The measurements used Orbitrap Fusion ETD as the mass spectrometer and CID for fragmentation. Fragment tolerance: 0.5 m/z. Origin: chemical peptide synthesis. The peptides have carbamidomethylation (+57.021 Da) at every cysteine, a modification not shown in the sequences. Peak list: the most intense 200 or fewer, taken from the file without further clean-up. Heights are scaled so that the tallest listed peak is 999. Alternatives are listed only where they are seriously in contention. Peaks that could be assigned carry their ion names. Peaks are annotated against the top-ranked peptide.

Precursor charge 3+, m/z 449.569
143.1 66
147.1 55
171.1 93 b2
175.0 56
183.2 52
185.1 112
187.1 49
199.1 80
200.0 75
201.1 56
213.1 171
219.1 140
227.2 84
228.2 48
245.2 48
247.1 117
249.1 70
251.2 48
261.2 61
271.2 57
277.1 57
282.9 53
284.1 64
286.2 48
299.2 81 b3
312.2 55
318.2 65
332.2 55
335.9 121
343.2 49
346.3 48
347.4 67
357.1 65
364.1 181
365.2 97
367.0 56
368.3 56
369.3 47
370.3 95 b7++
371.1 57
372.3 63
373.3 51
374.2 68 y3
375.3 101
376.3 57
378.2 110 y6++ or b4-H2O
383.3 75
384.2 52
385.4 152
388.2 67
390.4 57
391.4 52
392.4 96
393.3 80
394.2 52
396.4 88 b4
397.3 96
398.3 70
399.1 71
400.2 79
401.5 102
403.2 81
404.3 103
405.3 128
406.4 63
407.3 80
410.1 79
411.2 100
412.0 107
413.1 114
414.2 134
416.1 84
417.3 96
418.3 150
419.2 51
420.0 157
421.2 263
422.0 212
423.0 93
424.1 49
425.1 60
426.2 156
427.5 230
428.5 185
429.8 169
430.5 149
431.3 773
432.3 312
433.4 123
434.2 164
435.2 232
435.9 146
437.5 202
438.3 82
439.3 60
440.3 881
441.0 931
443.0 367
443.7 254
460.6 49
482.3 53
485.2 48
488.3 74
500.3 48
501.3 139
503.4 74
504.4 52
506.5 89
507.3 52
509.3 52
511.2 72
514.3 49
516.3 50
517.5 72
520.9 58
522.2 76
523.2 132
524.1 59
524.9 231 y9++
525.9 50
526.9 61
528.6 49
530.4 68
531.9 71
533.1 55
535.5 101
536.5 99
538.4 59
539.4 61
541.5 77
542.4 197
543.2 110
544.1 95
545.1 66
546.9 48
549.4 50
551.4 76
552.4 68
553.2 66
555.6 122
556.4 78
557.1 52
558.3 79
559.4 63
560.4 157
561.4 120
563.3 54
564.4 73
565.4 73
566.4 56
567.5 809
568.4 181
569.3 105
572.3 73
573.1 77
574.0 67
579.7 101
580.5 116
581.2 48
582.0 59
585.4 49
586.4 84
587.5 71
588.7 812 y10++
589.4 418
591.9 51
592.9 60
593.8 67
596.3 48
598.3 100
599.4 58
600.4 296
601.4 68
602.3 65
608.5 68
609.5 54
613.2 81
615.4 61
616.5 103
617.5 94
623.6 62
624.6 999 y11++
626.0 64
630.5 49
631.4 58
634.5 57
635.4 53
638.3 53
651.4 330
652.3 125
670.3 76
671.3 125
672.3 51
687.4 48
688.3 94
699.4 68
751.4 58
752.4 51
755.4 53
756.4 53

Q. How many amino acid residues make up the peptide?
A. Length: 12 residues.

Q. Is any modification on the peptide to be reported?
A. Yes. Modification entry: oxidation on M7.

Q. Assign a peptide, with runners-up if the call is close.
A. VAKPPVM(+15.99)SFHFA (0.99)

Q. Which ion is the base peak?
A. At m/z 624.6 the ion is y11++, which denotes the last 11 residues (AKPPVMSFHFA), charge 2+.

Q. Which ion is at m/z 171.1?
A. m/z 171.1 corresponds to b2, i.e. the first 2 residues (VA), charge 1+.